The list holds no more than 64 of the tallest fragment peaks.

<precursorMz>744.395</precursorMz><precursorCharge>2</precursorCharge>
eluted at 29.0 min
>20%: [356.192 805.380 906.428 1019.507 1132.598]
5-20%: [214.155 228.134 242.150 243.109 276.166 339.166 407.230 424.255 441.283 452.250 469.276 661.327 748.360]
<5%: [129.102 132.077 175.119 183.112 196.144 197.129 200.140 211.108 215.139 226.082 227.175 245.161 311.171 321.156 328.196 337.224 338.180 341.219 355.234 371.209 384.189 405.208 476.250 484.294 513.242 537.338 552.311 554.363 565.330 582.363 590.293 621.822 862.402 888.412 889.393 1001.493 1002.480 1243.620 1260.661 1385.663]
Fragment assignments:
175.119	y1
197.129	int IT-H2O
200.140	a2
211.108	b2-NH3
214.155	int QI-CO
215.139	int IT
227.175	int II
228.134	b2
242.150	int QI
243.109	int NQ
276.166	y2
328.196	a3
338.180	b3-H2O
339.166	b3-NH3
355.234	int QII
356.192	b3
405.208	y3
441.283	a4
452.250	b4-NH3
469.276	b4
476.250	y4
554.363	a5
565.330	b5-NH3
582.363	b5
590.293	y5
621.822	y12-H2O²⁺
661.327	y6
748.360	y7
805.380	y8
888.412	y9-H2O
889.393	y9-NH3
906.428	y9
1001.493	y10-H2O
1002.480	y10-NH3
1019.507	y10
1132.598	y11
1243.620	y12-NH3
1260.661	y12
Candidate: LNQIITGSANAETR (confident, 99%)
Explained intensity: 91%; Cleavages seen: 12 of 13; Neutral mass: 1486.775 Da; Stretches of unproven order: L1-N2

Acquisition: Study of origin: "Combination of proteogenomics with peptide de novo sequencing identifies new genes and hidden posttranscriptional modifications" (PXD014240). Sample origin: Sordaria macrospora. Sample conditions: strain: R19027 (wild type); genotype: wild type; genome: PRJNA391581; material: mycelium; time: 7 days; medium: BMM liquid medium; method: trypsin digestion, pH 8. enzyme=trypsin.